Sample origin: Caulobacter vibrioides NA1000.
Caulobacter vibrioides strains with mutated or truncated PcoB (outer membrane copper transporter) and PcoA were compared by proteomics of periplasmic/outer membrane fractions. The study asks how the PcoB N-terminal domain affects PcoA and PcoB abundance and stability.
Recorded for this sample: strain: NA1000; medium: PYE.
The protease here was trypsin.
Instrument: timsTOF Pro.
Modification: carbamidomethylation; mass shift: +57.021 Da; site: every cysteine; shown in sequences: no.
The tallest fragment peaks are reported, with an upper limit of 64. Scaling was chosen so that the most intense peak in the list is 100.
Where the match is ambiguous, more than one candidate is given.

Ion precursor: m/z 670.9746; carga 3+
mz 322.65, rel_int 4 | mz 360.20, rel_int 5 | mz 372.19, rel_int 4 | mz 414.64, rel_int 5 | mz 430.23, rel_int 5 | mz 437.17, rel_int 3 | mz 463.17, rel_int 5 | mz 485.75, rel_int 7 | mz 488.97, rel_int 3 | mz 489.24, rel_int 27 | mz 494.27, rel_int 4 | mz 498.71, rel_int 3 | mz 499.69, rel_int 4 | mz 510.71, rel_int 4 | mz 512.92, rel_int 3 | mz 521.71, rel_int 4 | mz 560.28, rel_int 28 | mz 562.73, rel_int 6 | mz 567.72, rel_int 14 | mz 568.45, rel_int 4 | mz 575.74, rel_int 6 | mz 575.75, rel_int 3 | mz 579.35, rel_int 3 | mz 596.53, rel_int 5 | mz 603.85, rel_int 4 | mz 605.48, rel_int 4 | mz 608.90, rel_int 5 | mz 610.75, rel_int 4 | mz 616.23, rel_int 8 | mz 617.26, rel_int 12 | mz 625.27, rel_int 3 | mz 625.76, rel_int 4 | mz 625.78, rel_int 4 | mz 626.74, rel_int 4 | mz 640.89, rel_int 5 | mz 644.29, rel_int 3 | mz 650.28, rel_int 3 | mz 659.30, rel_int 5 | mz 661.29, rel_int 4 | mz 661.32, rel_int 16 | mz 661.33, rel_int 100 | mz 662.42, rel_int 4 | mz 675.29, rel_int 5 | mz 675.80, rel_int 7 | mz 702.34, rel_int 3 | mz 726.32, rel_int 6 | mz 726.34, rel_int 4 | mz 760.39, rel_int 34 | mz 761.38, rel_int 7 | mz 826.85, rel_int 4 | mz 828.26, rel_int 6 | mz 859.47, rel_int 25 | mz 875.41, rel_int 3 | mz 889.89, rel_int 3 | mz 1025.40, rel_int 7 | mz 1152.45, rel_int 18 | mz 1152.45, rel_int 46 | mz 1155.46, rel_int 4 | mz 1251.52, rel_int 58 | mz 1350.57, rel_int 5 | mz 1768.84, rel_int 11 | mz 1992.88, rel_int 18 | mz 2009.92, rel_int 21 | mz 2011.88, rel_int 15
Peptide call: NEFNSPDPVQVVTAEQGR + an aluminium ion in place of three protons (+23.958 Da) (site open) - 0.40
Precursor neutral mass: 2009.902 Da
Ion assignments: y6-NH3^2 = 322.65 | y3 = 360.20 | y7-NH3^2 = 372.19 | y8^2 = 430.23 | y9-NH3^2 = 485.75 | y4 = 489.24 | y5 = 560.28 | y6 = 661.33 | y7 = 760.39 | b7 = 828.26 | y8 = 859.47 | y16-H2O^2 = 875.41 | b10 = 1152.45 | b11 = 1251.52 | b12 = 1350.57